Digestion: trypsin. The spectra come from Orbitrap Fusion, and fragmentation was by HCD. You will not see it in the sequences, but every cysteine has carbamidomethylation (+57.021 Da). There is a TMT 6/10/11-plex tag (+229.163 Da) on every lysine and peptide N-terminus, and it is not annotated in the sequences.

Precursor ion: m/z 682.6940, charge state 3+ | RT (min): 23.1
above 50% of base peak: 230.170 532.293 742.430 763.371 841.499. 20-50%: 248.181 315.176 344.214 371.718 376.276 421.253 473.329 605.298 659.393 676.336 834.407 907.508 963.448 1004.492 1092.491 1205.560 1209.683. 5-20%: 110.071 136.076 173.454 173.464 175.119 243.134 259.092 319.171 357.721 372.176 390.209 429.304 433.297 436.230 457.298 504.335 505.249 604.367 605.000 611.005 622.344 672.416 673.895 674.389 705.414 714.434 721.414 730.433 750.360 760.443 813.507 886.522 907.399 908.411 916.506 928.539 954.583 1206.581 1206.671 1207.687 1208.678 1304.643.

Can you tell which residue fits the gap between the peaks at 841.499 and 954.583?
The match is leucine or isoleucine (L/I): gap 113.084, residue mass 113.084.

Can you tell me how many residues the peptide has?
Residues: 18.

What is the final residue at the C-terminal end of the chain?
Residue: arginine (R).

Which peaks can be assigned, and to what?
m/z 175.119: y(1)
m/z 230.170: whole tag
m/z 319.171: y(3)
m/z 372.176: int LEE
m/z 390.209: y(4)
m/z 532.293: b(3)
m/z 605.298: y(6)
m/z 676.336: y(7)
m/z 714.434: a(5)
m/z 742.430: b(5)
m/z 763.371: y(8)
m/z 813.507: a(6)
m/z 834.407: y(9)
m/z 841.499: b(6)
m/z 954.583: b(7)
m/z 963.448: y(10)
m/z 1092.491: y(11)
m/z 1304.643: y(13)

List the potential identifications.
TSNPLVLEEASASQAGSR
Confidence: 99%
Another precursor seems to contribute: NIFTPEGK (2+, m/z 682.40): y(1) 376.276, y(2) 433.297, b(2) 457.298, b(3) 604.367, y(4) 659.393, b(4) 705.414, y(5) 760.443, y(6) 907.508